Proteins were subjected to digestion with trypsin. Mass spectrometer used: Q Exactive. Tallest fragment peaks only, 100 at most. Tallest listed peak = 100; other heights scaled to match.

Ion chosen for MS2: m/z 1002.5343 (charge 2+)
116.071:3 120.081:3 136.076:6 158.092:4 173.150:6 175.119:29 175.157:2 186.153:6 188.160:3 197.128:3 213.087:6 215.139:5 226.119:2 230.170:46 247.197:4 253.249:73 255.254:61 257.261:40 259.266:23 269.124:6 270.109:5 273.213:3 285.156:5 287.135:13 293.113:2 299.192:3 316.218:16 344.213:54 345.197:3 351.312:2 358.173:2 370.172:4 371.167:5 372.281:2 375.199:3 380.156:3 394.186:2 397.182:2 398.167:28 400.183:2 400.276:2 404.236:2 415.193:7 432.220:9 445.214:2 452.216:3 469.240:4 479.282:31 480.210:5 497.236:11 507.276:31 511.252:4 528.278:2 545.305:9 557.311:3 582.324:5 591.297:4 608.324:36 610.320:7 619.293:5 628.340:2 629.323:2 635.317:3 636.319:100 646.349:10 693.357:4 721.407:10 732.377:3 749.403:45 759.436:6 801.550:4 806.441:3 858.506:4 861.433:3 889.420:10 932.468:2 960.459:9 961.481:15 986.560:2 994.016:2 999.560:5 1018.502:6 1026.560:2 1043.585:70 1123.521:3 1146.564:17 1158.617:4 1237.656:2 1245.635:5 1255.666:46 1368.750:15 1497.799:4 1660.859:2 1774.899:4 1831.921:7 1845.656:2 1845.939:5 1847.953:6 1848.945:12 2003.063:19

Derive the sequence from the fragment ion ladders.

Taking the precursor at m/z 1002.5343 with its charge of 2+, we get a neutral mass of 2003.054 Da.

y ions read from the C-terminal end; the starting point is water plus a proton (19.018):
y1 175.119: +156.101 = R
y3 375.199: +200.080 = a gap, perhaps A + E, or C + P
y4 432.220: +57.021 = G
y5 545.305: +113.085 = L/I
y6 646.349: +101.044 = T
y7 759.436: +113.087 = L/I
y8 858.506: +99.070 = V
y9 986.560: +128.054 = Q
y10 1043.585: +57.025 = G
y11 1158.617: +115.032 = D
y12 1255.666: +97.049 = P
y13 1368.750: +113.084 = L/I
y14 1497.799: +129.049 = E
y15 1660.859: +163.060 = Y
From the final y ion to the whole peptide (MH+): 343.20 = N with the terminal +229.16

b ladder, starting at 1.007 for a proton, read from the N-terminus:
b1 344.213: +343.206 = N with the terminal +229.16
b2 507.276: +163.063 = Y
b3 636.319: +129.043 = E
b4 749.403: +113.084 = L/I
b6 961.481: +212.078 = a gap, perhaps D + P
b7 1018.502: +57.021 = G
b8 1146.564: +128.062 = Q
b9 1245.635: +99.071 = V

So far the sequence reads [+229.1629]-NYELPDGQVLTLG[gap 200.080]R, with masses in place of the unread parts. L is written for L/I.

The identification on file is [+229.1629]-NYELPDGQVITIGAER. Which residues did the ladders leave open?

The gap of 200.080 is AE, calculated 200.080.
Whole peptide: calculated 2003.053 Da, measured 2003.054.

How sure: 0.99
What each peak is:
b3: 636.32
y10: 1043.59
b1: 344.21
intact tag: 230.17
y12: 1255.67
b4: 749.40
a3: 608.32
b2: 507.28
a2: 479.28
y1: 175.12
internal PDGQ: 398.17
b8: 1146.56
a1: 316.22
b6: 961.48
y13: 1368.75
y2-NH3: 287.14
internal PDGQV: 497.24
a4: 721.41
y6: 646.35
y4: 432.22
y5: 545.31
internal PDGQVI: 610.32
y4-NH3: 415.19
internal PD: 213.09
y7: 759.44
b7: 1018.50
imm(Y): 136.08
internal PDG: 270.11
internal IT: 215.14
b9: 1245.64
internal GQV: 285.16
b3-NH3: 619.29
y8: 858.51
y1-NH3: 158.09
y14: 1497.80
y11: 1158.62
b4-NH3: 732.38
y3: 375.20
internal IT-H2O: 197.13
internal DGQV: 400.18
y5-NH3: 528.28
parent-NH3 2+: 994.02
internal YE: 293.11
y3-NH3: 358.17
y12 2+: 628.34
y10-NH3: 1026.56
y15: 1660.86
y12-H2O: 1237.66
y6-NH3: 629.32
y9: 986.56